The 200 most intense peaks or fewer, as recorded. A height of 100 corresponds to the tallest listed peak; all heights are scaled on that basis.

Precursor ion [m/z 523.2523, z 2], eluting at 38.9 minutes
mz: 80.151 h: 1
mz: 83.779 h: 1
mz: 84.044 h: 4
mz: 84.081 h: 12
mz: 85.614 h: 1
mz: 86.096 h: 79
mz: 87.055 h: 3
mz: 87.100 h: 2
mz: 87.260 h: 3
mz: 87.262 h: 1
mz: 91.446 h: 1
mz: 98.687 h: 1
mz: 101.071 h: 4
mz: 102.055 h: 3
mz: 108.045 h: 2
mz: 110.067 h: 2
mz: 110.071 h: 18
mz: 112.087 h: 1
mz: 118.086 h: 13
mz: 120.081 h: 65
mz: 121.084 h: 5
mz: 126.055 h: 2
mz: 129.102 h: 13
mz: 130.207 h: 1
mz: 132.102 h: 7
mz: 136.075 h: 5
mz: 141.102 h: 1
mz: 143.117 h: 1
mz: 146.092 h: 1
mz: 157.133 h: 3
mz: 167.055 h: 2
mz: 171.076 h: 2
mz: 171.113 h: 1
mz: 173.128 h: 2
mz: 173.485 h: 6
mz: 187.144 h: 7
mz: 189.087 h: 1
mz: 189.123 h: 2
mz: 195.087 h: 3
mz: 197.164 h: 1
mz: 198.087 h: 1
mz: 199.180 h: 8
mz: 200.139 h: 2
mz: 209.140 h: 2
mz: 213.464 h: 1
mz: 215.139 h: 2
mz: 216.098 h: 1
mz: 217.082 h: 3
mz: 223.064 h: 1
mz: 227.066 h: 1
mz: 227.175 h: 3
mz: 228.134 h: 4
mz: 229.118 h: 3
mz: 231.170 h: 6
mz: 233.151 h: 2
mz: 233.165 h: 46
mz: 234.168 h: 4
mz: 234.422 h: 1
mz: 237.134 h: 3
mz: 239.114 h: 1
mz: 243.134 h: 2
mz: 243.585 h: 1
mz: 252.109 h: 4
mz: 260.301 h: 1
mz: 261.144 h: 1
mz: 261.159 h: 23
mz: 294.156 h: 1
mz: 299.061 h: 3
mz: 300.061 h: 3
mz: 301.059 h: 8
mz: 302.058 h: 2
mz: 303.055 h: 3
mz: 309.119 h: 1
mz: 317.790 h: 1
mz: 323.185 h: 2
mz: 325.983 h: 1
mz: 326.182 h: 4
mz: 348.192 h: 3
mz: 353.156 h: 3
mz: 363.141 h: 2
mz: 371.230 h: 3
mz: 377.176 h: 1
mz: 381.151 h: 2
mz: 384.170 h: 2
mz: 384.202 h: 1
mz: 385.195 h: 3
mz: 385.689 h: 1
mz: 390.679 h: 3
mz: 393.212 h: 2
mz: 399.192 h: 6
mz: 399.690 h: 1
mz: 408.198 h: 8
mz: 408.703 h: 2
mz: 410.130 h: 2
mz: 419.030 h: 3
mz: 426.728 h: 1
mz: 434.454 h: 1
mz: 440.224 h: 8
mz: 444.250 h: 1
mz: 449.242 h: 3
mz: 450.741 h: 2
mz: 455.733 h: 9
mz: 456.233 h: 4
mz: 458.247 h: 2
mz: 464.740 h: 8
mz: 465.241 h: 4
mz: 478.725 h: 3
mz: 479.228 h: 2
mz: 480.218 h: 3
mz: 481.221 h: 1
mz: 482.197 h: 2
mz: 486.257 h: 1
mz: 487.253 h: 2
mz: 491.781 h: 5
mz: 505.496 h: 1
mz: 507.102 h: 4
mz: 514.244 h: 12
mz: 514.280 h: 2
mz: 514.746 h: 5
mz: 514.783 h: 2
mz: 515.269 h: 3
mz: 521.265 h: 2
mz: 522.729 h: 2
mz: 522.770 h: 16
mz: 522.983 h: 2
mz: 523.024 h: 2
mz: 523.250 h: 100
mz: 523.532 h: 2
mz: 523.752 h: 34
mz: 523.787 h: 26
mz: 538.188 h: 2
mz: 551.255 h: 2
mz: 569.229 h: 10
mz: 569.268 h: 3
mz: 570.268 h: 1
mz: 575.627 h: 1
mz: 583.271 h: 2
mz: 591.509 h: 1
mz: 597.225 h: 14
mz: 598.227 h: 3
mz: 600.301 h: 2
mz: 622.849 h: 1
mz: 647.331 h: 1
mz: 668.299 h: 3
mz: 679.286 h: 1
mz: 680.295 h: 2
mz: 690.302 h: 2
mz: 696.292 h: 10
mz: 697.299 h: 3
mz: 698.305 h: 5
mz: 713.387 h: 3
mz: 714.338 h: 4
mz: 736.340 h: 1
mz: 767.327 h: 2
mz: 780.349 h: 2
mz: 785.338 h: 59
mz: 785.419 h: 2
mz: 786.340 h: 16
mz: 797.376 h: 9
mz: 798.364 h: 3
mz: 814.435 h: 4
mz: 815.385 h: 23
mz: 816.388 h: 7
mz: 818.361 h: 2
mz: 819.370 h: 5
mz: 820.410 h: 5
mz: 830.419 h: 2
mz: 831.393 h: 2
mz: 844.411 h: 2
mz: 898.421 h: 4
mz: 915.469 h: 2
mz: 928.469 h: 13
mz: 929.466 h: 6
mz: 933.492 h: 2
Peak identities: y2 +VA at 189.123, y3 +H at 326.182, y5 +GG at 440.224, y6 +E at 569.268, y7 +E at 698.305, y8 +S at 785.338, y9 +L at 898.421, b2 +FL at 261.159, b3 +S at 348.192, b9++ at 478.725, y2-H2O at 171.113, y6-H2O at 551.255, y7-H2O at 680.295, y8-H2O at 767.327, y8-H2O++ at 384.170, a2 at 233.165, parent-H2O++ at 514.244, parent++ at 523.250, internal SE-CO at 189.087, internal GH at 195.087, internal HV-CO at 209.140, internal SE at 217.082, internal HV at 237.134, internal GGH at 252.109, internal GHV at 294.156, internal EGGH at 381.151, imm E-H2O at 84.044, imm L/I at 86.096, imm E at 102.055, imm H at 110.071, imm F at 120.081, imm L/I iso1 at 87.100, imm F iso1 at 121.084, a2 iso1 at 234.168, b9++ iso1 at 479.228, parent-H2O++ iso1 at 514.746, parent++ iso1 at 523.752, y6 iso1 at 570.268, y8 iso1 at 786.340
Possible peptides:
- FLSEEGGHVA	high
PTMs: none; Intensity explained: 53%; Source protein: 6-phosphofructo-2-kinase/fructose-2,6-bisphosphatase 4 (PFKFB4, Q16877); Taxon: Homo sapiens; Observed mass: 1044.490 Da

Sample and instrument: Species: Homo sapiens. Sample conditions: run type: fraction series; strain: SK-N-MC expressing HLA-A*02:01; material: cells; health: Ewing sarcoma; treatment: interferon gamma; dose: 100 IU/mL; time: 24 h; extract: HLA class I peptides (bb7.2 immunoprecipitation); fraction: 3. The peptides were analyzed without enzymatic digestion. Measured on Orbitrap Fusion (HCD).